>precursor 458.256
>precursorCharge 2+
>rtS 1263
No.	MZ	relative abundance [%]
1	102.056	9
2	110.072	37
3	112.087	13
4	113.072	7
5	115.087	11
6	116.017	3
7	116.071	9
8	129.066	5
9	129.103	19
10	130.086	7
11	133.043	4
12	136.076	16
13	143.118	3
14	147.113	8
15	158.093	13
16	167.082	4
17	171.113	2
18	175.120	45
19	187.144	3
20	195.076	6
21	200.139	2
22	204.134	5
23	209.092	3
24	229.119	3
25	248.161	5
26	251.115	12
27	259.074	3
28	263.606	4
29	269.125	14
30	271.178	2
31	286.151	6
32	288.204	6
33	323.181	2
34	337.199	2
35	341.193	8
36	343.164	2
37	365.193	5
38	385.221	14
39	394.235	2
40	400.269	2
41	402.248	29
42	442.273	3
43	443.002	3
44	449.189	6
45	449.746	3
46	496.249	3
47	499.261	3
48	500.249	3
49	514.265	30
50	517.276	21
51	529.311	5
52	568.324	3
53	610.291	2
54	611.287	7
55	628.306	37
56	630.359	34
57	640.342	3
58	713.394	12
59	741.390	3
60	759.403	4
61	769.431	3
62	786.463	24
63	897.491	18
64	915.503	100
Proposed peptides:
* ERLDNIR [40%]
* ERIDNLR [40%]
* ERLDNLR [15%]
I/L variants: identical fragment masses.
Precursor neutral mass: 914.497 Da
Assignments under the best match:
- y1, 175.120
- y2, 288.204
- y3, 402.248
- y4, 517.276
- y5, 630.359
- y6, 786.463
- b2, 286.151
- b4, 514.265
- b5, 628.306
- b6, 741.390
- y1-17, 158.093
- y2-17, 271.178
- y3-17, 385.221
- y4-18, 499.261
- y4-17, 500.249
- y6-17, 769.431
- b2-17, 269.125
- b4-18, 496.249
- b5-18, 610.291
- b5-17, 611.287
- a1, 102.056
- a6, 713.394
- precursor-17^2, 449.746
- precursor, 915.503
- int. LD, 229.119
- int. LDN, 343.164
- immonium R-17, 112.087

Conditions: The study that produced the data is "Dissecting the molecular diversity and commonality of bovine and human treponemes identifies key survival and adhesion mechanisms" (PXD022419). Proteins were digested with trypsin. MS used: Q Exactive.